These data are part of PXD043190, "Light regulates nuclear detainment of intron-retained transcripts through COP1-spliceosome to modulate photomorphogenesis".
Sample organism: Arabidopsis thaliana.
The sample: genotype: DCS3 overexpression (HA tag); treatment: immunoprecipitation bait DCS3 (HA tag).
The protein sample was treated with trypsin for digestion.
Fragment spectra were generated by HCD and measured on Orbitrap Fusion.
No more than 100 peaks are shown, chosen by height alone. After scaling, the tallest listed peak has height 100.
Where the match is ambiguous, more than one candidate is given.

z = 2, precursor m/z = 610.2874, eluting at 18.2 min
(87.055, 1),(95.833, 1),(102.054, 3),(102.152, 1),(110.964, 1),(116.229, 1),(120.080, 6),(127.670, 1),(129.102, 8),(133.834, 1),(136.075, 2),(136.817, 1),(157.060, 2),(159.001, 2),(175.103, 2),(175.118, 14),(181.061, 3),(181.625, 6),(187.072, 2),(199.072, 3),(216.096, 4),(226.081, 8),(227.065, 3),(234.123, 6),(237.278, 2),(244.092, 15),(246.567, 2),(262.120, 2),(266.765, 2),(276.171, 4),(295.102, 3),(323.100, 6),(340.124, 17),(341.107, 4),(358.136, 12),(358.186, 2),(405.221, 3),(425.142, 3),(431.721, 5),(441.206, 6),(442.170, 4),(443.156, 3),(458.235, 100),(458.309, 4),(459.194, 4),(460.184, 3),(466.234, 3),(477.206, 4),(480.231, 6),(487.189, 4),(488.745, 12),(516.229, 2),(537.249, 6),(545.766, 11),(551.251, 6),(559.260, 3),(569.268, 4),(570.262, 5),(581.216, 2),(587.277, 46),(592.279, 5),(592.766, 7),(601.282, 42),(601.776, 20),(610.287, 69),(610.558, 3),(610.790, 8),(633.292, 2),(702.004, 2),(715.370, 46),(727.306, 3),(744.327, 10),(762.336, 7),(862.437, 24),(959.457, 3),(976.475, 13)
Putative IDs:
1) ENNFKEPGER - firm, 99%
Modified residues: none
Theoretical neutral mass: 1218.5629 Da
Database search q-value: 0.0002
Order taken from the database: P7-E9
Matched peaks:
87.055 imm N
102.054 a1
120.080 imm F
175.118 y1
187.072 int(GE)
216.096 a2
226.081 b2-18
227.065 b2-17
234.123 int(NF-28)
244.092 b2
262.120 int(NF)
276.171 int(FK)
340.124 b3-18
341.107 b3-17
358.136 b3
358.186 y6^2
431.721 y7^2
441.206 y4-17
458.235 y4
480.231 y8-17^2
487.189 b4-18
488.745 y8^2
537.249 y9-17^2
545.766 y9^2
569.268 y5-18
587.277 y5
601.282 precursor-18^2
601.776 precursor-17^2
610.287 precursor^2
610.790 precursor^2+i
633.292 b5
715.370 y6
744.327 b6-18
762.336 b6
862.437 y7
959.457 y8-17
976.475 y8